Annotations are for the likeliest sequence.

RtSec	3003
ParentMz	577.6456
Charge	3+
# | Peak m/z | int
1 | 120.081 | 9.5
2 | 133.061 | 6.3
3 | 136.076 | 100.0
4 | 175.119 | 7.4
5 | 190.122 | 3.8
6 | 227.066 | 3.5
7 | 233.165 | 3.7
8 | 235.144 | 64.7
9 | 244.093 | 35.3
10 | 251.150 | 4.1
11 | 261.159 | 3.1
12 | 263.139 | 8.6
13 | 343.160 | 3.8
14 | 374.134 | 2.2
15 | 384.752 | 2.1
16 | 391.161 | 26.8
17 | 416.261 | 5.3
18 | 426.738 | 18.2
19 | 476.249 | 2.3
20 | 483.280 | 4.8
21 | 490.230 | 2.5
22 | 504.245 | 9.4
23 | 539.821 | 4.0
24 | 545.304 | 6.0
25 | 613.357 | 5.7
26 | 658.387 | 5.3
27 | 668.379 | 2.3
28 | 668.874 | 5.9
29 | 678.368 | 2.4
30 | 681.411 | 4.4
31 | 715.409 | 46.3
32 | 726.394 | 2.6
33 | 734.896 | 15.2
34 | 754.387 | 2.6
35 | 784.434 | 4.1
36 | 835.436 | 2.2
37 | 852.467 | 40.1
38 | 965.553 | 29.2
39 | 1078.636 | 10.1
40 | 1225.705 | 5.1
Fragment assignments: [(120.081, "imm. F"), (136.076, "imm. Y"), (175.119, "y1"), (233.165, "internal-FI-CO"), (235.144, "a2"), (244.093, "internal-DQ"), (251.150, "internal-LH"), (261.159, "internal-FI"), (263.139, "b2"), (343.160, "internal-VDQ"), (391.161, "internal-DQF"), (416.261, "y3"), (426.738, "y7++"), (483.280, "y8++"), (490.230, "internal-VDQF"), (504.245, "internal-DQFI"), (539.821, "y9++"), (545.304, "y4"), (613.357, "y10++"), (658.387, "y5"), (668.379, "y11-H2O++"), (668.874, "y11-NH3++"), (715.409, "y6"), (734.896, "y12++"), (784.434, "y13++"), (835.436, "y7-NH3"), (852.467, "y7"), (965.553, "y8"), (1078.636, "y9"), (1225.705, "y10")]
Candidate: YVDQFILHGLEQLR [high]
Modifications: none; Chemical formula: C80H123N21O22; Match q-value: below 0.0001; Neutral mass: 1729.915 Da; Order taken from the database: D3-Q4, Q12-L13

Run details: The sample was digested using trypsin. MS used: Q Exactive.